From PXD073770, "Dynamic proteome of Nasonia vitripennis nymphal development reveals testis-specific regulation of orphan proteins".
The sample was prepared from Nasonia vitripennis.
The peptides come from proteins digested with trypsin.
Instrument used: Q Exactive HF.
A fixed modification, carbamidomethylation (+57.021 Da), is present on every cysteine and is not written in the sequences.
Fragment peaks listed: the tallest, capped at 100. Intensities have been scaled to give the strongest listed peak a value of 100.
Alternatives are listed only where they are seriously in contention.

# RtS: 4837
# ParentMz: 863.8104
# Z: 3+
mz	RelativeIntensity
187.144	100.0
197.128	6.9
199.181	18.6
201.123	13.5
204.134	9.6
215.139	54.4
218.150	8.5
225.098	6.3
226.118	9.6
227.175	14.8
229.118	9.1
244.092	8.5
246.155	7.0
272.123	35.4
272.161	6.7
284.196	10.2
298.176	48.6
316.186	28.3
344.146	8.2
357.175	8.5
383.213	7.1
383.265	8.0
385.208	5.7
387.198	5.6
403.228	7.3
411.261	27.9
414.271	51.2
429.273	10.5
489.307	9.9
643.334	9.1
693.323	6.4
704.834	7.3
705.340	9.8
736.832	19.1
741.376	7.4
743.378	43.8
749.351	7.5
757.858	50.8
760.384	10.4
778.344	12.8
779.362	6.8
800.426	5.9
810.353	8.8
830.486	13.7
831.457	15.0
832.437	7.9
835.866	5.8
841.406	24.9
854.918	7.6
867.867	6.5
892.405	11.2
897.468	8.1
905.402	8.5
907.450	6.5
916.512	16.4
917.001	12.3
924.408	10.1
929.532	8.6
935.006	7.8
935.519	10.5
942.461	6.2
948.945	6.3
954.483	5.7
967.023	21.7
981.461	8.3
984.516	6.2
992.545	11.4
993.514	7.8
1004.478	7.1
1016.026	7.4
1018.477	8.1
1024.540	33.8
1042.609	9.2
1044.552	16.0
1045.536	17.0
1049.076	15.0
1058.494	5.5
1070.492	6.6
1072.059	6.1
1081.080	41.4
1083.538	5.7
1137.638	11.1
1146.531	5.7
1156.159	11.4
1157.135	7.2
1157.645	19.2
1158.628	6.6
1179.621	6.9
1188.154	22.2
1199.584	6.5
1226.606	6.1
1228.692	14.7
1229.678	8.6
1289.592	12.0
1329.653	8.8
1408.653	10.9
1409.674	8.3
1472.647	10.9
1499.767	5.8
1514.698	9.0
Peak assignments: 218.150 [y2], 489.307 [y5], 830.486 [y8], 929.532 [y9], 1042.609 [y10], 1157.645 [y11], 1228.692 [y12], 831.457 [y16++], 916.512 [y18++], 967.023 [y19++], 1024.540 [y20++], 1081.080 [y21++], 1137.638 [y22++], 1188.154 [y23++], 215.139 [b2], 316.186 [b3], 429.273 [b4], 201.123 [y2-NH3], 414.271 [y4-H2O], 992.545 [y20-CH4SO++], 1016.026 [y20-NH3++], 1072.059 [y21-H2O++], 1179.621 [y23-NH3++], 197.128 [b2-H2O], 298.176 [b3-H2O], 411.261 [b4-H2O], 187.144 [a2], 199.181 [II-CO internal], 227.175 [II internal], 229.118 [ID internal], 272.161 [TGI internal]
Rank 1: TLTIIDTGIGM(+15.99)TKADLVNNLGTIAK
Probability correct: 99%
Other candidates: none in contention
Modifications: oxidation on M11 | Formula: C112H197N29O38S | Error: -0.1 ppm | Bonds covered: 14 of 24 | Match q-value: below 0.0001 | Protein: Heat shock protein 83 (A0A7M7GKI1) | Neutral mass: 2588.409 Da | Order not shown by the fragments: T1-L2, G8-I9, G10-K13, N18-L20, G21-I23, A24-K25